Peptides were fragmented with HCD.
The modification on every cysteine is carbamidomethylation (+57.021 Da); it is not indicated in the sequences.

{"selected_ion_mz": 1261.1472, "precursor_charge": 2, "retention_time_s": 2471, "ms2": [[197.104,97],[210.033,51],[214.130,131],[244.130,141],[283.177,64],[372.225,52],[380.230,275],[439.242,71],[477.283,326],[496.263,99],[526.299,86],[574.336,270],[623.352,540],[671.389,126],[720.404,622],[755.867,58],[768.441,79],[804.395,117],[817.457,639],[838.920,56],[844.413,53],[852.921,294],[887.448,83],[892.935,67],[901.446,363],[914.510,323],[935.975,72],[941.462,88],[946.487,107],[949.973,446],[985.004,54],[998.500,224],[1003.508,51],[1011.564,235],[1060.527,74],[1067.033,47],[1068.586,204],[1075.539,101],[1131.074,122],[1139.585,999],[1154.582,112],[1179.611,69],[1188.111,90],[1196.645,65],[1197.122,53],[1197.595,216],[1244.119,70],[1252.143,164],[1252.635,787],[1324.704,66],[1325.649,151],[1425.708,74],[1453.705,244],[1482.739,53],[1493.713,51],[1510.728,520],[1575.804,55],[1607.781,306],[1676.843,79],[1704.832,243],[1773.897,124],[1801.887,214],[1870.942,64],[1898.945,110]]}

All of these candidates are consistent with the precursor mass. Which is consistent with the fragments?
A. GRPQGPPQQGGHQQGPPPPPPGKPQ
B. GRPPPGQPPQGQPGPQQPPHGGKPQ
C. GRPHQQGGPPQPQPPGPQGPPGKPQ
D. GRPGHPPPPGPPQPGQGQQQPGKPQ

GRPQGPPQQGGHQQGPPPPPPGKPQ, listed as A. The b and y ion matches total 36 for A, 14 for B, 12 for C and 9 for D.

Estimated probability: 0.99
Annotation: b2-NH3 (197.104); b2 (214.130); y2 (244.130); internal-PGK (283.177); y3 (372.225); internal-PPGK (380.230); b4 (439.242); internal-PPPGK (477.283); b5 (496.263); y5 (526.299); internal-PPPPGK (574.336); y6 (623.352); y7 (720.404); b15(2+) (755.867); b16(2+) (804.395); y8 (817.457); b17-NH3(2+) (844.413); b17(2+) (852.921); b18-NH3(2+) (892.935); b18(2+) (901.446); y9 (914.510); b19-NH3(2+) (941.462); b9 (946.487); b19(2+) (949.973); b20(2+) (998.500); b10 (1003.508); y10 (1011.564); b11 (1060.527); b22-NH3(2+) (1067.033); y11 (1068.586); b22(2+) (1075.539); b23-NH3(2+) (1131.074); b23(2+) (1139.585); y23(2+) (1154.582); y12-NH3 (1179.611); b24(2+) (1188.111); y12 (1196.645); b12 (1197.595); precursor-H2O(2+) (1252.143); precursor-NH3(2+) (1252.635); y13 (1324.704); b13 (1325.649); a14 (1425.708); b14 (1453.705); a15 (1482.739); b15-NH3 (1493.713); b15 (1510.728); y16 (1575.804); b16 (1607.781); a17 (1676.843); b17 (1704.832); a18 (1773.897); b18 (1801.887); a19 (1870.942); b19 (1898.945)